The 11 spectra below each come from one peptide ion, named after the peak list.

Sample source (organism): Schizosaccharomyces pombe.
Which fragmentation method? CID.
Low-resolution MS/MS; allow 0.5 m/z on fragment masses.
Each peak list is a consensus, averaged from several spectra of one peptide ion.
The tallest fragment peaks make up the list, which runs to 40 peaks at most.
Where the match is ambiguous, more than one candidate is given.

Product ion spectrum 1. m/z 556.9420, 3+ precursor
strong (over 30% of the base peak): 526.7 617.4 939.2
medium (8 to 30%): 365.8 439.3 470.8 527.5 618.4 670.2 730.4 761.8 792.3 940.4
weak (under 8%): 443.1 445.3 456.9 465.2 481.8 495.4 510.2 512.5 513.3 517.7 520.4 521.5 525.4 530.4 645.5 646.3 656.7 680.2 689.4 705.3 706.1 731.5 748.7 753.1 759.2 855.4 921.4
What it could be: {"ATEDLDFFIGNDALK": "90%"}
Monoisotopic mass: 1667.8043 Da
Ions assigned: 365.8 is y7(2+); 439.3 is y8(2+); 526.7 is b9(2+); 530.4 is b5; 617.4 is y6; 618.4 is y6 iso1; 670.2 is b12(2+); 705.3 is b13(2+); 730.4 is y7; 731.5 is y7 iso1; 761.8 is b14(2+); 792.3 is b7; 921.4 is b8-H2O; 939.2 is b8

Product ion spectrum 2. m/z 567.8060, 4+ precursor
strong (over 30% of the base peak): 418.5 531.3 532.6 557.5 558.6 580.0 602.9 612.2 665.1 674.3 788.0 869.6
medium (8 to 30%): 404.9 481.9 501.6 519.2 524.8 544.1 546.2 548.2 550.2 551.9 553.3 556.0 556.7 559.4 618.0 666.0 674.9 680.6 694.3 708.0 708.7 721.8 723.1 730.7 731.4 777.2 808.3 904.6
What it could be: {"ALHSFIIHEDPSLNYISALK": "99%"}
Monoisotopic mass: 2267.1950 Da
Ions assigned: 404.9 is y7(2+); 524.8 is b9(2+); 531.3 is y5; 553.3 is y10(2+); 556.0 is b5; 580.0 is b15(3+); 674.3 is b12(2+); 694.3 is y6; 721.8 is b13-H2O(2+); 730.7 is b13(2+); 788.0 is b14(2+); 808.3 is y7; 869.6 is b15(2+)

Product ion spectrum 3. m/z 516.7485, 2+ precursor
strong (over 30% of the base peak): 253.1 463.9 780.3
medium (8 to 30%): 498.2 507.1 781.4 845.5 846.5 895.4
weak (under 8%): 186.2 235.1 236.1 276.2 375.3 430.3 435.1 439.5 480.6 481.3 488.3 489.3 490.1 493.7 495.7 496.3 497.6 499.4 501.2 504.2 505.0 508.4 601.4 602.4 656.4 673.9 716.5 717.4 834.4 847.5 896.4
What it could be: {"HDPTFYPR": "85%"}
Monoisotopic mass: 1031.4825 Da
Ions assigned: 235.1 is b2-H2O; 253.1 is b2; 435.1 is y3; 780.3 is y6; 781.4 is y6 iso1; 895.4 is y7; 896.4 is y7 iso1

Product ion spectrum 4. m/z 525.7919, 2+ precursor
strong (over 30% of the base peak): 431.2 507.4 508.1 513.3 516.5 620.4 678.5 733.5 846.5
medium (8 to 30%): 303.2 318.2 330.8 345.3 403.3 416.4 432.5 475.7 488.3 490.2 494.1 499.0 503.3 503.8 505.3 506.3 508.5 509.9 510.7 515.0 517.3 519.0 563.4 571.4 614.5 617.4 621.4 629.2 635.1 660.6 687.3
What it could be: {"GM(+15.99)LLGFLQR": "99%"}
Monoisotopic mass: 1049.5692 Da
Ions assigned: 303.2 is y2; 318.2 is b3; 403.3 is a4; 416.4 is y3; 431.2 is b4; 488.3 is b5; 516.5 is parent-H2O(2+); 563.4 is y4; 617.4 is b6-H2O; 620.4 is y5; 621.4 is y5 iso1; 733.5 is y6; 846.5 is y7

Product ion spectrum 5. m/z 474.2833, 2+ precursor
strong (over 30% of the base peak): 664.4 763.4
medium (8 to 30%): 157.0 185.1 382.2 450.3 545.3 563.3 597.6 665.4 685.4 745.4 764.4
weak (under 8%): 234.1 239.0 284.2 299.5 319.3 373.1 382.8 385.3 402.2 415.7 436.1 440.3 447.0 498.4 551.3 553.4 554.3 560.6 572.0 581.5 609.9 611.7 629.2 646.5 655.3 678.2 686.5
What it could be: {"ALVTLMATK": "99%"}
Monoisotopic mass: 946.5521 Da
Ions assigned: 157.0 is a2; 185.1 is b2; 284.2 is b3; 319.3 is y3; 382.2 is y7(2+); 385.3 is b4; 450.3 is y4; 498.4 is b5; 545.3 is y5-H2O; 563.3 is y5; 664.4 is y6; 665.4 is y6 iso1; 745.4 is y7-H2O; 763.4 is y7; 764.4 is y7 iso1

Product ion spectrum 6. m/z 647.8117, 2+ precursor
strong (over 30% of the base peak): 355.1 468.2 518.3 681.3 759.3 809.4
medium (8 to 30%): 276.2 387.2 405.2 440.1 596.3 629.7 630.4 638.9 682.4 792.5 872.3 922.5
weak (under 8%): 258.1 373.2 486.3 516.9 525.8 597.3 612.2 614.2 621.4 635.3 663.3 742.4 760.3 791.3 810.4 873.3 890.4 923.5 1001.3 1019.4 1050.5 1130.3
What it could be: {"EDQLQYLEEK": "99%"}
Monoisotopic mass: 1293.6089 Da
Ions assigned: 258.1 is y2-H2O; 276.2 is y2; 355.1 is b3-H2O; 373.2 is b3; 387.2 is y3-H2O; 405.2 is y3; 468.2 is b4-H2O; 486.3 is b4; 516.9 is y8-H2O(2+); 518.3 is y4; 525.8 is y8(2+); 596.3 is b5-H2O; 614.2 is b5; 638.9 is parent-H2O(2+); 663.3 is y5-H2O; 681.3 is y5; 682.4 is y5 iso1; 759.3 is b6-H2O; 791.3 is y6-H2O; 809.4 is y6; 810.4 is y6 iso1; 872.3 is b7-H2O; 890.4 is b7; 922.5 is y7; 923.5 is y7 iso1; 1019.4 is b8; 1050.5 is y8

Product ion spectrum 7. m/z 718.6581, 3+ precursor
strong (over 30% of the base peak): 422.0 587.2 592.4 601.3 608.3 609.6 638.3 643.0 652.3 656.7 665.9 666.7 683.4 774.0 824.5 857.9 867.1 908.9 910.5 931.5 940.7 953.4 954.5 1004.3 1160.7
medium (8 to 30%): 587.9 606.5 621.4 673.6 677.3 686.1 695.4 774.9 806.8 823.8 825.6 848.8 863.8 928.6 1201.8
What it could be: {"ASNHPYLFDGVEESWM(+15.99)QK": "90%"}
Monoisotopic mass: 2152.9524 Da
Ions assigned: 422.0 is y3; 601.3 is b11(2+); 608.3 is y4; 652.3 is b6-H2O; 665.9 is b12(2+); 677.3 is y5-H2O or y11-H2O(2+); 686.1 is y11(2+); 695.4 is y5; 774.0 is b14(2+); 824.5 is y6 or y13(2+); 863.8 is y14-H2O(2+); 867.1 is b15(2+); 940.7 is b16(2+); 953.4 is y7; 954.5 is y7 iso1; 1004.3 is b17(2+); 1201.8 is b11

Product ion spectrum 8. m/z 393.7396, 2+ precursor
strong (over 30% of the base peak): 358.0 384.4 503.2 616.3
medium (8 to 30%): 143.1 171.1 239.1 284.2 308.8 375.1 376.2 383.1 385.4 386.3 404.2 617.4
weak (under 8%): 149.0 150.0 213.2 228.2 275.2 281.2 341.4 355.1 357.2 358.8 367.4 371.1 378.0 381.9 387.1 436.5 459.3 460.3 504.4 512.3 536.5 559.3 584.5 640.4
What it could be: {"GLLVEQK": "99%"}
Monoisotopic mass: 785.4647 Da
Ions assigned: 143.1 is a2; 171.1 is b2; 275.2 is y2; 284.2 is b3; 308.8 is y5(2+); 384.4 is parent-H2O(2+); 404.2 is y3; 503.2 is y4; 504.4 is y4 iso1; 512.3 is b5; 616.3 is y5; 617.4 is y5 iso1; 640.4 is b6

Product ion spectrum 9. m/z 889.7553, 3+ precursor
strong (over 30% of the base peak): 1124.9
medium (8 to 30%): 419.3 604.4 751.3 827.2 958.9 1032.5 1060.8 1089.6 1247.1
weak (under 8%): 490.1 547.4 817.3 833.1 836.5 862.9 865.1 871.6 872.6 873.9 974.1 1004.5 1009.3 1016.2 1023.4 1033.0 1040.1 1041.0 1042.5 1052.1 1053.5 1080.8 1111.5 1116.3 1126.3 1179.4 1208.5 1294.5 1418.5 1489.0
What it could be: {"AVPEQGFTDAYDFFTNLFGGAPFR": "90%"}
Monoisotopic mass: 2666.2442 Da
Ions assigned: 419.3 is y3; 547.4 is y5; 604.4 is y6; 751.3 is y7; 836.5 is b15-H2O(2+); 958.9 is b17(2+); 1023.4 is b18-H2O(2+); 1032.5 is b18(2+); 1052.1 is b19-H2O(2+); 1060.8 is b19(2+); 1089.6 is b20(2+); 1124.9 is b21(2+); 1179.4 is b11; 1247.1 is b23(2+); 1294.5 is b12

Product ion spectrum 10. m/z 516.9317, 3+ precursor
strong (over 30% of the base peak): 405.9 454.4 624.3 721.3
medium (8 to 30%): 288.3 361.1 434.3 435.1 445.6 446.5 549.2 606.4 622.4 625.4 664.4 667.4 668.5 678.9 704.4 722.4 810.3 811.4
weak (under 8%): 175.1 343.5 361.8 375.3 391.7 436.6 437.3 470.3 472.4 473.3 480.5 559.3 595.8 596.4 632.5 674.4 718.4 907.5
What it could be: {"ETKPSVWGDNFLR": "99%"}
Monoisotopic mass: 1547.7732 Da
Ions assigned: 175.1 is y1; 288.3 is y2; 361.1 is y6(2+); 405.9 is b7-H2O(2+); 434.3 is b8-H2O(2+) or y11-H2O(3+); 454.4 is y7(2+); 549.2 is y4; 595.8 is y10(2+); 622.4 is b11-H2O(2+); 624.3 is b6-H2O; 625.4 is b6-H2O iso1; 664.4 is y5; 678.9 is b12-H2O(2+); 704.4 is y6-NH3; 721.3 is y6; 722.4 is y6 iso1; 907.5 is y7

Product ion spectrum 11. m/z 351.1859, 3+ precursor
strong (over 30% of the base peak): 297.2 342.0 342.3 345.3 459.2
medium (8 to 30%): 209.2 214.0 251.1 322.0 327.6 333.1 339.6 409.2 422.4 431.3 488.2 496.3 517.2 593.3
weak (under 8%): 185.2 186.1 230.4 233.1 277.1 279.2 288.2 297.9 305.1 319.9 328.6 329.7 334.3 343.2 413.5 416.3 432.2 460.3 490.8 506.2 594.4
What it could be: {"AHLHPSSFR": "99%"}
Monoisotopic mass: 1050.5359 Da
Ions assigned: 209.2 is b2; 297.2 is y5(2+); 327.6 is y8(3+); 345.3 is parent-H2O(3+); 409.2 is y3; 422.4 is y7(2+); 459.2 is b4; 460.3 is b4 iso1; 490.8 is y8(2+); 496.3 is y4; 593.3 is y5; 594.4 is y5 iso1